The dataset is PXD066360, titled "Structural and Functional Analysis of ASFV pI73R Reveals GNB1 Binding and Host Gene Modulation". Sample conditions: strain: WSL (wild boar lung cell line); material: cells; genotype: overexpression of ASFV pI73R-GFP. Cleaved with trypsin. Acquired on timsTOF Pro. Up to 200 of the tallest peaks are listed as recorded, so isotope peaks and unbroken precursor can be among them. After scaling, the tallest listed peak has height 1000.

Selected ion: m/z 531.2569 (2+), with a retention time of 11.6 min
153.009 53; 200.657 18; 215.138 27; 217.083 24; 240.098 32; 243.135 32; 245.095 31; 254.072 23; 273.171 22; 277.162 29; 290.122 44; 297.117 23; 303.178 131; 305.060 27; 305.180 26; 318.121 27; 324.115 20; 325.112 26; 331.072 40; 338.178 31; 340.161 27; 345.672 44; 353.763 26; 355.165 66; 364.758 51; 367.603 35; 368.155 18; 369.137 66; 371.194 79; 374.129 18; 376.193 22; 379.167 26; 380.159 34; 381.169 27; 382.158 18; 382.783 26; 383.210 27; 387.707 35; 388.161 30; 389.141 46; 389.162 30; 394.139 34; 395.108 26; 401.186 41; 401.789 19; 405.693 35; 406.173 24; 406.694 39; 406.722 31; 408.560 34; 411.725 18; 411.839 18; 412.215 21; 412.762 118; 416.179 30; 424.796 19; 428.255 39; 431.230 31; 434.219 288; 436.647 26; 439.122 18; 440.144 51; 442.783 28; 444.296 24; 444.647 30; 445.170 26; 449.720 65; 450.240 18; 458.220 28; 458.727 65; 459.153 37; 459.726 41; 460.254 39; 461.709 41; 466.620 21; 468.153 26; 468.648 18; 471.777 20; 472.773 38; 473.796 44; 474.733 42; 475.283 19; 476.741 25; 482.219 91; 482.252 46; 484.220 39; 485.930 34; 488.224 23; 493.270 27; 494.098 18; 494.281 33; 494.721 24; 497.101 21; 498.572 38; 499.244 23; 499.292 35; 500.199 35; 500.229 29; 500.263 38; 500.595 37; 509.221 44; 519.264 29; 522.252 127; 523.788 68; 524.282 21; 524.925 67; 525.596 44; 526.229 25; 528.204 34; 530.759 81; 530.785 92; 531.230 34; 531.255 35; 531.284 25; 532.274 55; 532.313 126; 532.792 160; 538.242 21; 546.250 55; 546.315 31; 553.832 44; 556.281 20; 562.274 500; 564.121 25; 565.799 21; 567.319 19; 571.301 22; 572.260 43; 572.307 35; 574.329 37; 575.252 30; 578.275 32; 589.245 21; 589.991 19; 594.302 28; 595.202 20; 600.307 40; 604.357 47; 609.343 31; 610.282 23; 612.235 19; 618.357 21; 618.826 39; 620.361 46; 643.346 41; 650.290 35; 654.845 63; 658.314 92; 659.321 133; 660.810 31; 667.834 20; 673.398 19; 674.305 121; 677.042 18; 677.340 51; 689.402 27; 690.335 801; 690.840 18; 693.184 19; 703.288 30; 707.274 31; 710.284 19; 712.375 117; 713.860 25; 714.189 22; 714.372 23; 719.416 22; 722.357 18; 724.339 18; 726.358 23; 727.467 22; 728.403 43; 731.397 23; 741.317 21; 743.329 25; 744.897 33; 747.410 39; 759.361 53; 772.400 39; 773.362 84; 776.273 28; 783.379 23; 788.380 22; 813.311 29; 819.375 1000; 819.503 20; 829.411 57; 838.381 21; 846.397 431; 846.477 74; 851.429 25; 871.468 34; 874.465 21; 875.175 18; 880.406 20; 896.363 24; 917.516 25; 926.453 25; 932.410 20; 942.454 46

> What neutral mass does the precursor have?
M = (m/z − 1.00728) × 2 = 1060.499 Da.

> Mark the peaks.
a2 (215.138), b2 (243.135), y2 (303.178), y5^2 (345.672), int IEQ (371.194), y6-H2O^2 (401.186), y3 (434.219), y7-NH3^2 (458.220), b4-H2O (482.219), b4 (500.229), precursor-H2O^2 (522.252), precursor^2 (531.255), y4 (562.274), b5-H2O (610.282), y5 (690.335), b6-H2O (741.317), y6 (819.375)

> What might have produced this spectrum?
EIEQQMQR (95%)

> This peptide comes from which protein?
carnitine O-palmitoyltransferase (CPT1A, A0A0B8RVZ5), residues 357 to 364.

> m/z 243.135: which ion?
m/z 243.135 is labelled b2, which refers to the first 2 residues (EI), charge 1+.